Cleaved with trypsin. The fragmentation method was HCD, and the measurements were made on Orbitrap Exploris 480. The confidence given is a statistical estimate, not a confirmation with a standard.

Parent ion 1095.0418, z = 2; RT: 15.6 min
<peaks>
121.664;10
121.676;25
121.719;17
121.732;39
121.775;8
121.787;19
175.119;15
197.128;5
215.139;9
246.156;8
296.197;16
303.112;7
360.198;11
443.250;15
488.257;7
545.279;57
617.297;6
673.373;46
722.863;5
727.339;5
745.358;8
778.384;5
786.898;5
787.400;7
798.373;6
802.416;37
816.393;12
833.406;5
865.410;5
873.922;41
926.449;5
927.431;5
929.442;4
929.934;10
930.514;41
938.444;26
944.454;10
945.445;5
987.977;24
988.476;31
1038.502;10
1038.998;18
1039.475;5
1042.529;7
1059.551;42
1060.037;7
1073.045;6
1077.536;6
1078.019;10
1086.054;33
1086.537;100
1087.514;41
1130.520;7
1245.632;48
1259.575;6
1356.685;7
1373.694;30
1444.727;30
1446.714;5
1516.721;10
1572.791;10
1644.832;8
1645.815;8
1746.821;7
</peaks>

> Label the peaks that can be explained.
y1 +R at 175.119, y2 +A at 246.156, y3 +N at 360.198, y4 +Q at 488.257, y5 +G at 545.279, y6 +K at 673.373, y7 +E at 802.416, y8 +K at 930.514, y9 +E at 1059.551, y10 +W at 1245.632, y11 +Q at 1373.694, y12 +A at 1444.727, y12^2 at 722.863, y13 +Q at 1572.791, y13^2 at 786.898, y14 +C[Propionamide] at 1746.821, y14^2 at 873.922, y15^2 +E at 938.444, y16^2 +V at 987.977, y17^2 +T at 1038.502, b2 +LT at 215.139, b4 +VE at 443.250, b5 +C[Propionamide] at 617.297, b6 +Q at 745.358, b7 +A at 816.393, b8 +Q at 944.454, b9 +W at 1130.520, b10 +E at 1259.575, b12 +KE at 1516.721, y9-NH3 at 1042.529, y13-NH3^2 at 778.384, y14-NH3^2 at 865.410, y15-H2O^2 at 929.442, y15-NH3^2 at 929.934, b2-H2O at 197.128, b3-H2O at 296.197, b6-H2O at 727.339, b7-H2O at 798.373, b8-H2O at 926.449, b8-NH3 at 927.431, precursor-NH3^2 at 1086.537, internal-C[Propionamide]Q at 303.112, y13^2 M+1 at 787.400, y16^2 M+1 at 988.476, y17^2 M+1 at 1038.998

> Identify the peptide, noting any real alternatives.
LTVEC[Propionamide]QAQWEKEKGQNAR - 90%

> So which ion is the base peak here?
m/z 1086.537 is identified as precursor-NH3^2, representing the whole peptide after loss of ammonia.